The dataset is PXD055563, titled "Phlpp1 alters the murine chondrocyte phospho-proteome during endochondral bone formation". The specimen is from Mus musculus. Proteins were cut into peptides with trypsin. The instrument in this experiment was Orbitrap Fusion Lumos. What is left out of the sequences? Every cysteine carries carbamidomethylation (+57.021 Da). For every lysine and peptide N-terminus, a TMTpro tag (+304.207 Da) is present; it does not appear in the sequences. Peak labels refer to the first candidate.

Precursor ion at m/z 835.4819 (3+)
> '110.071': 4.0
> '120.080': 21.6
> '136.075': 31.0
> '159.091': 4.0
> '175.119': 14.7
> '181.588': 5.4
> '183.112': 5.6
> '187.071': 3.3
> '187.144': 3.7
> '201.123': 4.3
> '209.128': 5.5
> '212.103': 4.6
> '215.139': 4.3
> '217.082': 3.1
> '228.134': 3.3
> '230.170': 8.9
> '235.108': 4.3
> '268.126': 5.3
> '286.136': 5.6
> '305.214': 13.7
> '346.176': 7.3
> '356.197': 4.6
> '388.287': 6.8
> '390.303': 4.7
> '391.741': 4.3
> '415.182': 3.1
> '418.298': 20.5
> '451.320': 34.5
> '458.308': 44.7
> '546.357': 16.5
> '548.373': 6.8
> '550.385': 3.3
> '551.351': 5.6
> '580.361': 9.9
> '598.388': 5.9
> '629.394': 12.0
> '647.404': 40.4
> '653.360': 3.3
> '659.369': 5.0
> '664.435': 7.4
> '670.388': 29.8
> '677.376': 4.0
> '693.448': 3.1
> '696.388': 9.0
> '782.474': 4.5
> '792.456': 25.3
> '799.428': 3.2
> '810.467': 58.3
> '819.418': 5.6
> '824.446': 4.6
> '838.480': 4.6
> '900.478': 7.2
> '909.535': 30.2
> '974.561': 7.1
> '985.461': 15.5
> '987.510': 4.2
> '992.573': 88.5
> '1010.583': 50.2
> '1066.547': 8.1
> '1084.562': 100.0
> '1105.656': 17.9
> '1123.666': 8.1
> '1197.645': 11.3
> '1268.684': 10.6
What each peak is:
175.119: y1 +R
458.308: y4 +GLL
670.388: y6 +PD
799.428: y7 +E
900.478: y8 +T
987.510: y9 +S
1084.562: y10 +P
1197.645: y11 +L
1268.684: y12 +A
696.388: y19 3+
418.298: b1 +L
546.357: b2 +Q
647.404: b3 +T
810.467: b4 +Y
909.535: b5 +V
1010.583: b6 +T
1123.666: b7 +L
653.360: y6-NH3
1066.547: y10-H2O
629.394: b3-H2O
792.456: b4-H2O
992.573: b6-H2O
1105.656: b7-H2O
390.303: a1
782.474: a4
183.112: internal VT-H2O
187.144: internal TL-CO
201.123: internal VT
215.139: internal TL
415.182: internal PSTE
136.075: imm(Y)
305.214: cleaved tag
Candidate: LQTYVTLLALPSTEPDGLLR [0.99]
PTMs: only the fixed ones; Elemental formula: C108[13C]7H191N25[15N]2O34; Monoisotopic mass: 2503.4222 Da; Intensity explained: 75%; Protein match: Protein phosphatase 1 regulatory subunit 21 (Ppp1r21, Q3TDD9); Location: 398-417; Neutral mass: 2503.424 Da; Order not shown by the fragments: P15-D16, G17-L19